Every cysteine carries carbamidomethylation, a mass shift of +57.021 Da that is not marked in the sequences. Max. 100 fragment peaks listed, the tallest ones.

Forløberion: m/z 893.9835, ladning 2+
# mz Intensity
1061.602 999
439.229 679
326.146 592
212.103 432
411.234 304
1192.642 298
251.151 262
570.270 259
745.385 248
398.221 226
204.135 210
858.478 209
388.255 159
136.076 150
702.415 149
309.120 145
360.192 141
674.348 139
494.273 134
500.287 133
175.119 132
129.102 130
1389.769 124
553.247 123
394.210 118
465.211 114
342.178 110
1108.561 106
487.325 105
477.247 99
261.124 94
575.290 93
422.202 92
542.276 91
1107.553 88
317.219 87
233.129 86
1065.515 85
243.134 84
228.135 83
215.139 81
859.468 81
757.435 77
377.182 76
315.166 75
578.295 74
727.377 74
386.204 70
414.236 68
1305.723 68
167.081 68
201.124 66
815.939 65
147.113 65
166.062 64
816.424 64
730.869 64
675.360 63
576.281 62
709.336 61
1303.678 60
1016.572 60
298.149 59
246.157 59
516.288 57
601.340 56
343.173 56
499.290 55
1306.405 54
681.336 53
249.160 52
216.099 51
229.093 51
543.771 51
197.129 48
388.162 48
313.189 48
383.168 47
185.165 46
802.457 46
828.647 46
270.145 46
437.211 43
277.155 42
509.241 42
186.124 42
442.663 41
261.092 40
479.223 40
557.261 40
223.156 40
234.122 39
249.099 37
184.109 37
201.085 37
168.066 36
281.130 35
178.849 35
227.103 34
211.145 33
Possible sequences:
* GVPNNLMPYVSQVAIGK | high, 99%
Elemental formula: C80H131N21O23S; Matched intensity: 44%; Precursor neutral mass: 1785.952 Da; Stretches of unproven order: G1-V2, P3-N5, P8-V10, S11-Q12
Marked peaks: 1061.602 y10, 439.229 int(PNNL), 326.146 int(PNN), 1192.642 y11, 570.270 int(PNNLM), 204.135 y2, 388.255 y4, 136.076 imm Y, 702.415 y7, 360.192 int(PYV), 674.348 int(PYVSQV), 129.102 a2, 465.211 b5-NH3, 342.178 int(NNL), 487.325 y5, 317.219 y3, 315.166 int(VSQ), 578.295 b6-NH3, 386.204 int(SQVA), 414.236 int(VSQV), 1305.723 y12, 815.939 y15++, 147.113 y1, 709.336 b7-NH3, 186.124 y2-H2O

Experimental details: Enzymatic digestion was performed using trypsin. MS2 fragmentation method: HCD.